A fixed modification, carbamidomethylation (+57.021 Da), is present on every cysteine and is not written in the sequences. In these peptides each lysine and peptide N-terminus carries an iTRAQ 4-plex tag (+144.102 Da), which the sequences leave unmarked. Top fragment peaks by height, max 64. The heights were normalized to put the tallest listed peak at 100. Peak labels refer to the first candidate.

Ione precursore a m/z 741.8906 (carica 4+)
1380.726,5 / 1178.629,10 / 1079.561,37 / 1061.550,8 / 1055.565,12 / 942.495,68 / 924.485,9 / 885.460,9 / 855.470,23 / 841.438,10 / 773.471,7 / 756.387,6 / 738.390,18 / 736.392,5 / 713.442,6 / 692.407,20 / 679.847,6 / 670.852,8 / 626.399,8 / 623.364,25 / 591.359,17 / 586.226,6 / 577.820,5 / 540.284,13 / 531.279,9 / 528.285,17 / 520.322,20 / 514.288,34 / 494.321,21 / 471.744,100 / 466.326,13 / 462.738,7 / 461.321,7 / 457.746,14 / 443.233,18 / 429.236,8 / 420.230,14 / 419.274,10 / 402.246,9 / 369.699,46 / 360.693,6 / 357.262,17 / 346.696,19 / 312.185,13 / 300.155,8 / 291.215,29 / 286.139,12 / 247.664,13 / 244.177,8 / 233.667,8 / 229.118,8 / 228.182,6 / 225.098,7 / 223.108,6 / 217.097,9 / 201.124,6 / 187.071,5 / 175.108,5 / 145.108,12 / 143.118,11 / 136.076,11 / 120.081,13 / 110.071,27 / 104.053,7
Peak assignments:
104.053  Imm-M
110.071  Imm-H
120.081  Imm-F
136.076  Imm-Y
145.108  tag ion
187.071  int(EG)
201.124  int(TV)
225.098  int(HS)
229.118  int(VE)
244.177  b1
247.664  b3^2+
286.139  int(VEG)
291.215  y1
300.155  int(EGL)
312.185  b4^2+
357.262  b2
360.693  b5-H2O^2+
369.699  b5^2+
402.246  y2-NH3
419.274  y2
443.233  b6^2+
462.738  b7-H2O^2+
466.326  a3
471.744  b7^2+
494.321  b3
520.322  y3
528.285  b8^2+
531.279  y8-H2O^2+
540.284  y8^2+
577.820  b9^2+
591.359  y4
623.364  b4
670.852  b11^2+
692.407  y5
738.390  b5
756.387  y12^2+
841.438  y14^2+
855.470  y6
885.460  b6
1055.565  b8
1061.550  y8-H2O
1079.561  y8
1178.629  y9
1380.726  y11
Sequence: VIHEN[Deamidated]FGIVEGLMTTVHSYTATQK - 99%
Elemental formula: C127[13C]6H210N32[15N]2O40S | Monoisotopic mass: 2963.5306 Da | Precursor mass error: +0.9 ppm | Source protein: Glyceraldehyde-3-phosphate dehydrogenase, testis-specific (Gapdhs, Q64467)

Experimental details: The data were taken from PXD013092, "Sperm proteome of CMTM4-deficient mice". Sample from Mus musculus. Digestion: trypsin. Data were collected on Q Exactive.